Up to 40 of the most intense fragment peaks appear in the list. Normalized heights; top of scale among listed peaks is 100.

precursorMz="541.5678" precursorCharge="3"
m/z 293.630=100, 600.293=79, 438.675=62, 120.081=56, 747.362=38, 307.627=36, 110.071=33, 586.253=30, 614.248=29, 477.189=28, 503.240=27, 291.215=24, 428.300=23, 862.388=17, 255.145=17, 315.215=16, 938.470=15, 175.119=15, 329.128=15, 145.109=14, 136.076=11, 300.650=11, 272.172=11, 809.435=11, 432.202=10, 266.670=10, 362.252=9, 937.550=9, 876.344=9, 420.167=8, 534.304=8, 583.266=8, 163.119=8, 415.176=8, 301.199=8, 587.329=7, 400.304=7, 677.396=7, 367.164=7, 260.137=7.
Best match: [iTRAQ4plex]-DC[Carbamidomethyl]GHFDFPAC[Carbamidomethyl]PR - confident, 99%
Modified residues: an iTRAQ 4-plex tag on the N-terminus, carbamidomethylation on C2 and carbamidomethylation on C10; Monoisotopic mass: 1621.6888 Da; Precursor mass error: -4.4 ppm; Explained intensity: 67%; Cleavages seen: 11 of 11; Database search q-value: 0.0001; Source protein: Serine protease inhibitor Kazal-type 2 (Spink2, Q8BMY7); Position in protein: 37-48; Stretches of unproven order: none
Peaks accounted for:
600.293 y5
438.675 b6²⁺
120.081 imm(F)
747.362 y6
307.627 b4²⁺
110.071 imm(H)
586.253 a4
614.248 b4
477.189 b3
503.240 y4
862.388 y7
255.145 y2-NH3
175.119 y1
329.128 int. PAC[Carbamidomethyl]
145.109 intact tag
300.650 y5²⁺
272.172 y2
432.202 y3
876.344 b6
420.167 b2
583.266 y5-NH3
415.176 y3-NH3
260.137 b1

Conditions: The sample under study is from Mus musculus. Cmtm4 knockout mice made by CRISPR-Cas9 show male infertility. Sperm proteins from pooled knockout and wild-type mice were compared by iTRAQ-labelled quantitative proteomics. Experimental condition: material: sperm; itraq mix: Cmtm4 knockout and wild type. Peptides were produced with trypsin as the protease. The instrument in this experiment was Q Exactive.